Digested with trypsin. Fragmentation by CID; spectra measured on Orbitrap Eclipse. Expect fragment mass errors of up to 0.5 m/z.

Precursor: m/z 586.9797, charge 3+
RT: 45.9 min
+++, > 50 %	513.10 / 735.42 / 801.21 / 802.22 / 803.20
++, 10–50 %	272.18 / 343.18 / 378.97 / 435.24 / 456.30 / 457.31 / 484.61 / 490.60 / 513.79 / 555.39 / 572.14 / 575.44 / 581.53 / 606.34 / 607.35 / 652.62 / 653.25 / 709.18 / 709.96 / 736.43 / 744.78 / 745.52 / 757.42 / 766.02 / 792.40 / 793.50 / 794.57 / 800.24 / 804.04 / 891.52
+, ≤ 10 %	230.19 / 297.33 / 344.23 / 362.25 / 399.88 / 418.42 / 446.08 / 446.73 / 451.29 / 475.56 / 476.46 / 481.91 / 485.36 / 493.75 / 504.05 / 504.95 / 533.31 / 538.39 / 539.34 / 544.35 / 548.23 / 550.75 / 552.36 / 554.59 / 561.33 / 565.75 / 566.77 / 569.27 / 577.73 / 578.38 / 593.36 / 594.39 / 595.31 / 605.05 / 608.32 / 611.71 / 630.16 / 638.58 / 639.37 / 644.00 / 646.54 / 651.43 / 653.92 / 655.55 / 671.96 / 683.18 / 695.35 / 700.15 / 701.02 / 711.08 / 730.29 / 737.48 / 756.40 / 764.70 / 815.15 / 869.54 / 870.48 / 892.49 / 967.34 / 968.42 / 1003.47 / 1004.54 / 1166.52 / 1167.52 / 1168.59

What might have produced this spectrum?
1. [TMTpro]-GPFEGPNYHIAPR, probability 0.99

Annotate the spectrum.
272.18 = y2, 343.18 = y3, 362.25 = b1, 378.97 = y6^2+, 456.30 = y4, 484.61 = y8^2+, 513.10 = y9^2+, 578.38 = a3, 593.36 = y5, 606.34 = b3, 652.62 = b9^2+, 709.18 = b10^2+, 735.42 = b4, 744.78 = b11^2+, 756.40 = y6, 792.40 = b5, 793.50 = b5 isotope, 870.48 = y7, 1003.47 = b7, 1166.52 = b8

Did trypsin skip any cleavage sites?
The peptide contains none.

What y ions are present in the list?
y2, y3, y4, y5, y6, y7, y8 and y9.

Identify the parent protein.
Medium-wave-sensitive opsin 2 (OPN1MW2, P0DN77), residues 38 to 50 (not unique: other genes encoding it, 1).